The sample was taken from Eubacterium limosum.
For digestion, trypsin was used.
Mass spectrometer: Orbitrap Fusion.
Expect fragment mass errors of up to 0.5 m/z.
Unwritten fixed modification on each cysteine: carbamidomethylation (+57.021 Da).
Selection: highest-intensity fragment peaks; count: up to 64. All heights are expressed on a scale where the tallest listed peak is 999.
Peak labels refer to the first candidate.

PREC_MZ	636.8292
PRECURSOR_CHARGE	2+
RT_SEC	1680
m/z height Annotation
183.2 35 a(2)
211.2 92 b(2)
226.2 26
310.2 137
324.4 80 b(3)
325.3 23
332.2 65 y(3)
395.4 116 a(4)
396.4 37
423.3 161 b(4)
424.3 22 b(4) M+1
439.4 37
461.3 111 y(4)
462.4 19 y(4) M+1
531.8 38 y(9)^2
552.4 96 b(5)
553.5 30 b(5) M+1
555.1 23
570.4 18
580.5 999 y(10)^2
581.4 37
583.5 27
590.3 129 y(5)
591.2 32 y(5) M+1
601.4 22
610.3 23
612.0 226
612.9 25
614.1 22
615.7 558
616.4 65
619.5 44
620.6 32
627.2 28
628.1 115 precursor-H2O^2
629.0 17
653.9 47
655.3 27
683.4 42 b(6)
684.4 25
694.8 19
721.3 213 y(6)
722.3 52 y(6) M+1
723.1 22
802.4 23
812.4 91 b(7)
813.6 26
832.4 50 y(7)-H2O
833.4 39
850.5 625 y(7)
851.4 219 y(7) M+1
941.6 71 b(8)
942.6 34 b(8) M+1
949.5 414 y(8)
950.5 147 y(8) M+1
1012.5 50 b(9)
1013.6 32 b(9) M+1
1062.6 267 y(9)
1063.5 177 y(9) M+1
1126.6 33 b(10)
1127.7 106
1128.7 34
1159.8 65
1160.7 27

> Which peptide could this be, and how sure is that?
1. LPLVEMEEANK - very strong, 99%

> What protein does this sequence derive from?
4-hydroxy-tetrahydrodipicolinate synthase (dapA, A0AAC9QUG3), residues 270 to 280.

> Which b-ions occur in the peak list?
b2, b3, b4, b5, b6, b7, b8, b9 and b10.